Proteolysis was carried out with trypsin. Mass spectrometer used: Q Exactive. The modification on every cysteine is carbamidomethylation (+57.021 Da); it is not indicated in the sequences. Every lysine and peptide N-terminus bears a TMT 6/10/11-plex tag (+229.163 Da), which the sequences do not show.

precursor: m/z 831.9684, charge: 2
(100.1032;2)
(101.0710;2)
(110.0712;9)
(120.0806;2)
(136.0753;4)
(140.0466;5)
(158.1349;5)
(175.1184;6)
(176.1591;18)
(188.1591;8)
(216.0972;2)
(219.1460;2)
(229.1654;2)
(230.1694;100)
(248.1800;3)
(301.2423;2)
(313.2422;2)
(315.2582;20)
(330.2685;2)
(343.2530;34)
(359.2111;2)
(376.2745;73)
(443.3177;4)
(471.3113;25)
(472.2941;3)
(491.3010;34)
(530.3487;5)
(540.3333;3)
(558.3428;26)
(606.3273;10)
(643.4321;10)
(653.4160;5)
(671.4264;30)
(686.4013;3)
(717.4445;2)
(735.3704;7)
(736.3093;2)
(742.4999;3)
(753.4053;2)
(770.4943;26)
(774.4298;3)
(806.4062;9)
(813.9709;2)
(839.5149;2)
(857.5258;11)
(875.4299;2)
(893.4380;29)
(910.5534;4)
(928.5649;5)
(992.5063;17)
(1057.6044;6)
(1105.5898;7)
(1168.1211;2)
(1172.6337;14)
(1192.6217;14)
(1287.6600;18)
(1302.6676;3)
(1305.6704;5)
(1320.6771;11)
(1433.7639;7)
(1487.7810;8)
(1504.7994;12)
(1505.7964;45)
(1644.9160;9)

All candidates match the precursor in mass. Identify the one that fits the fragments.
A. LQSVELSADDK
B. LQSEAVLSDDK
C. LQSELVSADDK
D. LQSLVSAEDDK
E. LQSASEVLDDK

Choose D, LQSLVSAEDDK. Matched b and y ions per candidate: 12 for A, 12 for B, 12 for C, 20 for D and 12 for E.

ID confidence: firm, 99%
Marked peaks: 101.0710 = immonium Q, 216.0972 = internal QS, 230.1694 = intact tag, 315.2582 = a1+, 343.2530 = b1+, 376.2745 = y1+, 443.3177 = a2+, 471.3113 = b2+, 491.3010 = y2+, 530.3487 = a3+, 540.3333 = b3-H2O+, 558.3428 = b3+, 606.3273 = y3+, 643.4321 = a4+, 653.4160 = b4-H2O+, 671.4264 = b4+, 735.3704 = y4+, 742.4999 = a5+, 770.4943 = b5+, 806.4062 = y5+, 839.5149 = b6-H2O+, 857.5258 = b6+, 875.4299 = y6-H2O+, 893.4380 = y6+, 910.5534 = b7-H2O+, 928.5649 = b7+, 992.5063 = y7+, 1057.6044 = b8+, 1105.5898 = y8+, 1172.6337 = b9+, 1192.6217 = y9+, 1287.6600 = b10+, 1302.6676 = y10-H2O+, 1320.6771 = y10+